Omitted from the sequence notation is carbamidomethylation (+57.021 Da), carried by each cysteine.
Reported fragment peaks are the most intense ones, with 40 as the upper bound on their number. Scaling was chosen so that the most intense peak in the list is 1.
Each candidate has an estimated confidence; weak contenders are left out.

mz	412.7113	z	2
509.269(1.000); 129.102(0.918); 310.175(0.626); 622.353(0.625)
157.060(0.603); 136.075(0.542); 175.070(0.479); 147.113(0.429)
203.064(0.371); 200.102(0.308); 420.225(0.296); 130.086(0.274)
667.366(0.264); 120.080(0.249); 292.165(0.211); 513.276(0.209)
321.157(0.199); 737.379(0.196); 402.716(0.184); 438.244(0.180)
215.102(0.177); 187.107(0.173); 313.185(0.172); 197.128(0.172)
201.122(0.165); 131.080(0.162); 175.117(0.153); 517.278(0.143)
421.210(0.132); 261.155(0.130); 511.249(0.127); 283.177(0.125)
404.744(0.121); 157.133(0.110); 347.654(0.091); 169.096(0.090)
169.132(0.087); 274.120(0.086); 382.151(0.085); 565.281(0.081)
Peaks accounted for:
| m/z | ion |
|---|---|
| 147.113 | y1 +K |
| 310.175 | y2 +Y |
| 509.269 | y4 +AQ |
| 622.353 | y5 +I |
| 737.379 | y6 +D |
| 203.064 | b2 +SD |
| 129.102 | y1-H2O |
| 130.086 | y1-NH3 |
| 292.165 | y2-H2O |
| 420.225 | y3-H2O |
| 421.210 | y3-NH3 |
| 175.070 | a2 |
| 200.102 | int(AQ) |
| 313.185 | int(IAQ) |
| 136.075 | imm. Y |
Proposed peptide: SDIAQYK
Assignment confidence: high, 98%
Other possibilities: none close
Modified residues: none; Molecular formula: C36H57N9O13; Calculated monoisotopic mass: 823.4076 Da; Species: Caenorhabditis elegans; Order not fixed by the main ion series: A4-Q5

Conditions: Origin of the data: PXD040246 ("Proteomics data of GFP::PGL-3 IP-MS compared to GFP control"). Taxonomy: Caenorhabditis elegans. Embryo extracts incubated with GFP-Trap beads, washed, boiled in SDS buffer, SDS-PAGE and in-gel digestion; nanoLC (C18, 73-min gradient) on Orbitrap Exploris 480 with FAIMS Pro (CV -45/-65), DDA, label-free quantification. Sample details: material: embryos; treatment: heat stress (26 °C); extract: GFP-Trap immunoprecipitation. The digestion used trypsin. Setup: Orbitrap Exploris 480, HCD.